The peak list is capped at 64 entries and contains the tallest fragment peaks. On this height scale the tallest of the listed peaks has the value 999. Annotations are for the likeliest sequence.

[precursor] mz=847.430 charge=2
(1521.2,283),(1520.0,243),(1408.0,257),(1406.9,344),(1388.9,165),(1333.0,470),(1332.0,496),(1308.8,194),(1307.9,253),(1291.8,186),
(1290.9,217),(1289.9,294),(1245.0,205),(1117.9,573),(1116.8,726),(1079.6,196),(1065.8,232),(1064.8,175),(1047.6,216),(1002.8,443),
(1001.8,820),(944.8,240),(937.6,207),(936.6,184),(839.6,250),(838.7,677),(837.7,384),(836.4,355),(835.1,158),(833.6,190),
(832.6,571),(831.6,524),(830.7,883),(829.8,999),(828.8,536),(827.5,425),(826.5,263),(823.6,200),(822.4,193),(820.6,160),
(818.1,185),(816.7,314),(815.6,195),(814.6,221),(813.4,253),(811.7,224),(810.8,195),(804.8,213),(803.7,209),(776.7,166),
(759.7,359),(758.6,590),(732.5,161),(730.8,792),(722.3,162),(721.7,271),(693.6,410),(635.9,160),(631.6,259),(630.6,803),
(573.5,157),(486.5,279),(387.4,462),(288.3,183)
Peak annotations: 288.3 y2 | 387.4 y3 | 486.5 y4 | 573.5 y5 | 630.6 y6 | 758.6 y7 | 944.8 y9 | 1001.8 y10 | 1116.8 y11 | 1245.0 y12 | 1332.0 y13 | 730.8 y14++ | 693.6 b6 | 936.6 b9 | 1064.8 b10 | 1307.9 b13 | 1406.9 b14 | 1520.0 b15 | 732.5 b7-H2O | 1047.6 b10-NH3 | 1289.9 b13-H2O | 1388.9 b14-H2O | 838.7 prec-H2O++ | 631.6 y6 M+1 | 759.7 y7 M+1 | 1002.8 y10 M+1 | 1117.9 y11 M+1 | 1290.9 b13-H2O M+1 | 1308.8 b13 M+1 | 1333.0 y13 M+1 | 1408.0 b14 M+1 | 1521.2 b15 M+1
Assignment: SFQSQDGVSQGSVVLR
Match probability: 0.99
Modified residues: none | Elemental formula: C71H116N22O26 | Monoisotopic mass: 1692.8431 Da | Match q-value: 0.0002 | Neutral mass: 1692.845 Da | Residues whose order the peaks leave open: S1-F2, V8-S9

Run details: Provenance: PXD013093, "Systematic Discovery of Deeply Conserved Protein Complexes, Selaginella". organism=Selaginella moellendorffii. Recorded for this sample: run type: fraction series; material: green tissue; extract: native protein extract, size exclusion chromatography; fraction: SEC fraction 23. Protein digestion was performed with trypsin. The instrument in this experiment was Orbitrap Fusion Lumos. Fragment masses are of low resolution, good to about 0.5 m/z.